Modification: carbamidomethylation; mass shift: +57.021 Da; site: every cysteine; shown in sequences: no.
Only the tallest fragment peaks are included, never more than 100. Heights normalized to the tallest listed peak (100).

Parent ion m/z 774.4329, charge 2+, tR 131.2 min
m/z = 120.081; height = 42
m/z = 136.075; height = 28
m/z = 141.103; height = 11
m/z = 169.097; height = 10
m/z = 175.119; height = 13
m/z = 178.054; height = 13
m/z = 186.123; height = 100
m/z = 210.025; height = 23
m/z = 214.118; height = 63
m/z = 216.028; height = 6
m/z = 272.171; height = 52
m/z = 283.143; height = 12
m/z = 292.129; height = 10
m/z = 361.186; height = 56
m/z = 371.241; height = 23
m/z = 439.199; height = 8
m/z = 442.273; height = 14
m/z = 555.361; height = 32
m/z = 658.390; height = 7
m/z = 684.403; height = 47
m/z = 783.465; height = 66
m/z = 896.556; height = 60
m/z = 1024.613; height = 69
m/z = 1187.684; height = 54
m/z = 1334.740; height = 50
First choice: NVFYQLVELAVPR (high)
Modifications: none
Monoisotopic mass: 1546.8508 Da
Precursor mass error: +0.3 ppm
Backbone bonds with an ion: 11 of 12
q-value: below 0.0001
Protein match: DUF1285 domain-containing protein (PA2954, Q9HZP4)
Protein positions: 153-165
Measured neutral mass: 1546.851 Da
Order not shown by the fragments: N1-V2
Assigned peaks:
mz,ion
175.12,y1
272.17,y2
371.24,y3
442.27,y4
555.36,y5
684.40,y6
783.47,y7
896.56,y8
1024.61,y9
1187.68,y10
1334.74,y11
214.12,b2
361.19,b3
186.12,a2
292.13,int. YQ
439.20,int. FYQ
120.08,immonium F
136.08,immonium Y

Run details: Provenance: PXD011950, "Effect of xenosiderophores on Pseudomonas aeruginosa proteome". The sample under study is from Pseudomonas aeruginosa PAO1. The sample: strain: PAO1; material: cell lysate; medium: iron-starvation medium. Digestion enzyme: trypsin. Instrument used: Q Exactive.